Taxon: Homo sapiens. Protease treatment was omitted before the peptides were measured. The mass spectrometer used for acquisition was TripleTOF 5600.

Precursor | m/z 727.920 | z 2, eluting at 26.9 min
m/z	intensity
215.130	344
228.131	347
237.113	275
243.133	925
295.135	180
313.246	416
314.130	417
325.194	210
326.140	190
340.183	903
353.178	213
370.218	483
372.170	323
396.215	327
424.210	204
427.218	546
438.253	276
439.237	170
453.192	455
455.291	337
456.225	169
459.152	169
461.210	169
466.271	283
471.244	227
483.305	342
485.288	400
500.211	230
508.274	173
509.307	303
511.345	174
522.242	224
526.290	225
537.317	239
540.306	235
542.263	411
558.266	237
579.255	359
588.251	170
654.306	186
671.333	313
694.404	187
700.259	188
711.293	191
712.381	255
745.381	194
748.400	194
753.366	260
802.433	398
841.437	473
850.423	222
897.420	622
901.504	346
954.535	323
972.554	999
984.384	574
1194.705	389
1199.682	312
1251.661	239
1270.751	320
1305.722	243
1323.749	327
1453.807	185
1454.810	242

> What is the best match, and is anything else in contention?
ALANIAVDKANLEI
Est. probability: 99%

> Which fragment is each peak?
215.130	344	unassigned
228.131	347	unassigned
237.113	275	unassigned
243.133	925	y2-18
295.135	180	unassigned
313.246	416	unassigned
314.130	417	unassigned
325.194	210	unassigned
326.140	190	unassigned
340.183	903	unassigned
353.178	213	b4-17
370.218	483	b4
372.170	323	unassigned
396.215	327	unassigned
424.210	204	unassigned
427.218	546	unassigned
438.253	276	unassigned
439.237	170	unassigned
453.192	455	unassigned
455.291	337	unassigned
456.225	169	unassigned
459.152	169	unassigned
461.210	169	unassigned
466.271	283	b5-17
471.244	227	y4-17
483.305	342	b5
485.288	400	unassigned
500.211	230	unassigned
508.274	173	unassigned
509.307	303	unassigned
511.345	174	unassigned
522.242	224	unassigned
526.290	225	unassigned
537.317	239	b6-17
540.306	235	unassigned
542.263	411	unassigned
558.266	237	unassigned
579.255	359	unassigned
588.251	170	unassigned
654.306	186	unassigned
671.333	313	unassigned
694.404	187	unassigned
700.259	188	unassigned
711.293	191	unassigned
712.381	255	unassigned
745.381	194	unassigned
748.400	194	unassigned
753.366	260	unassigned
802.433	398	y7
841.437	473	unassigned
850.423	222	unassigned
897.420	622	unassigned
901.504	346	y8
954.535	323	y9-18
972.554	999	y9
984.384	574	unassigned
1194.705	389	b12
1199.682	312	y11
1251.661	239	unassigned
1270.751	320	y12
1305.722	243	b13-18
1323.749	327	b13
1453.807	185	unassigned
1454.810	242	unassigned

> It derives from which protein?
HLA class II histocompatibility antigen, DR alpha chain (HLA-DRA, P01903), residues 84 to 97.

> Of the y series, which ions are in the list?
y7, y8, y9, y11 and y12.

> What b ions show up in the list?
b4, b5, b12 and b13.

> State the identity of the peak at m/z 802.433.
The peak at m/z 802.433 is the ion y7, which here means the last 7 residues (DKANLEI), charge 1+.